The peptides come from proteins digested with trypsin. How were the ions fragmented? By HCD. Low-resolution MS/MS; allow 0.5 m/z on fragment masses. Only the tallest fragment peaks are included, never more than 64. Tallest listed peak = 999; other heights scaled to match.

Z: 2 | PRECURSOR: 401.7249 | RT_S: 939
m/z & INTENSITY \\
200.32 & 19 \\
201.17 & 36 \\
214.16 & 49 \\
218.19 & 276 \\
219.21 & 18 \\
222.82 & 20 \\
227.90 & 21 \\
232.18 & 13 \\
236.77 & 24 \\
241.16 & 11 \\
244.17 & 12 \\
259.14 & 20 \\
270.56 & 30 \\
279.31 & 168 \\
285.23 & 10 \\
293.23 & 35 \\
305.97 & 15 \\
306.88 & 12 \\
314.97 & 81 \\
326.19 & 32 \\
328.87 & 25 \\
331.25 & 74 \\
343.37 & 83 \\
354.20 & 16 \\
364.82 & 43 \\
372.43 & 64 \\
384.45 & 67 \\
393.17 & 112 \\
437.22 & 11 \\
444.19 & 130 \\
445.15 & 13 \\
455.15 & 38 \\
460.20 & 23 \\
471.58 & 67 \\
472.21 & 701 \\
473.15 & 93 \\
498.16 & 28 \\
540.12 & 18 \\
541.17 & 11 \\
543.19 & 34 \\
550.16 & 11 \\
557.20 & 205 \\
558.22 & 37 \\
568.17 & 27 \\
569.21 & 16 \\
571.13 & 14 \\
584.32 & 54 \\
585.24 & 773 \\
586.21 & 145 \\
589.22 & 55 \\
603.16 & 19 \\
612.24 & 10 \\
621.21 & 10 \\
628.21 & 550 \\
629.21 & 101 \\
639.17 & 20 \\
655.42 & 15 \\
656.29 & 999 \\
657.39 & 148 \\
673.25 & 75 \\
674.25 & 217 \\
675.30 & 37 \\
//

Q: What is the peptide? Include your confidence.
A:
1. GREELAK (prob. 99%)

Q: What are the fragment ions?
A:
656.29 b6
585.24 b5
472.21 b4
218.19 y2
657.39 b6 13C
586.21 b5 13C
444.19 a4
473.15 b4 13C
343.37 b3
331.25 y3
214.16 b2
455.15 b4-NH3
201.17 y2-NH3
326.19 b3-NH3
460.20 y4

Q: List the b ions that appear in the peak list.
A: b2, b3, b4, b5 and b6.

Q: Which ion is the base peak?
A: You are looking at b6 at m/z 656.29, which corresponds to the first 6 residues (GREELA), charge 1+.

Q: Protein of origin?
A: Aminopeptidase AmpS (ampS, P39762), residues 87 to 93.